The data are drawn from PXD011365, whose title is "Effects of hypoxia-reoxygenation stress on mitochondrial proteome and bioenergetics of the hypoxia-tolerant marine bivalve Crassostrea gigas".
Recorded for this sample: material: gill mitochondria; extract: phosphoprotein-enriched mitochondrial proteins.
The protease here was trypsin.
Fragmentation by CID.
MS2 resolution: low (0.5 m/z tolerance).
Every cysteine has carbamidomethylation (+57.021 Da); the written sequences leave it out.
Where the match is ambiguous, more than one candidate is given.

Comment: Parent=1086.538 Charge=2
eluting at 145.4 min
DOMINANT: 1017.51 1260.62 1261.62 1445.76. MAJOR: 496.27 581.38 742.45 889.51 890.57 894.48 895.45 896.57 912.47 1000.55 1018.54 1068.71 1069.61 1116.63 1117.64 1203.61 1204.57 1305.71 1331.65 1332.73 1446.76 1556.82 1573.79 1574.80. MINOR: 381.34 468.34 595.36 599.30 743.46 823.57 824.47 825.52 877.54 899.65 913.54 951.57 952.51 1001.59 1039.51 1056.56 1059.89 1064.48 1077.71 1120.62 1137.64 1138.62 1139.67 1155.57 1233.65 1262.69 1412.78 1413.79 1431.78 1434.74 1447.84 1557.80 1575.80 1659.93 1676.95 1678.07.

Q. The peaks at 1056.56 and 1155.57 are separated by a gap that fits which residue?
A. The distance between the peaks is 99.01, which fits the residue mass of valine (V), 99.07.

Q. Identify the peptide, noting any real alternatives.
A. ELDQIQNAGSVQFFVDYAK (secure)

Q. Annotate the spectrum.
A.
| m/z | ion |
|---|---|
| 1260.62 | y11 |
| 1445.76 | y13 |
| 1017.51 | y8 |
| 1261.62 | y11 M+1 |
| 894.48 | b8-H2O |
| 742.45 | y6 |
| 889.51 | y7 |
| 1446.76 | y13 M+1 |
| 1573.79 | y14 |
| 1574.80 | y14 M+1 |
| 1331.65 | y12 |
| 1018.54 | y8 M+1 |
| 1203.61 | y10 |
| 1116.63 | y9 |
| 1204.57 | y10 M+1 |
| 890.57 | y7 M+1 |
| 1117.64 | y9 M+1 |
| 912.47 | b8 |
| 496.27 | y4 |
| 581.38 | b5-H2O |
| 1332.73 | y12 M+1 |
| 1000.55 | y8-NH3 |
| 468.34 | b4-H2O |
| 743.46 | y6 M+1 |
| 1039.51 | b10-NH3 |
| 824.47 | b7-NH3 |
| 1413.79 | b13-NH3 |
| 599.30 | b5 |
| 1155.57 | b11 |
| 1001.59 | y8-NH3 M+1 |
| 1676.95 | b15 |
| 1412.78 | b13-H2O |
| 1137.64 | b11-H2O |
| 381.34 | y3 |
| 952.51 | b9-NH3 |
| 595.36 | y5 |
| 1077.71 | parent-H2O 2+ |
| 825.52 | b7-NH3 M+1 |
| 1056.56 | b10 |
| 913.54 | b8 M+1 |
| 1678.07 | b15 M+1 |
| 951.57 | b9-H2O |

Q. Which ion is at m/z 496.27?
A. m/z 496.27 is identified as y4, representing the last 4 residues (DYAK), charge 1+.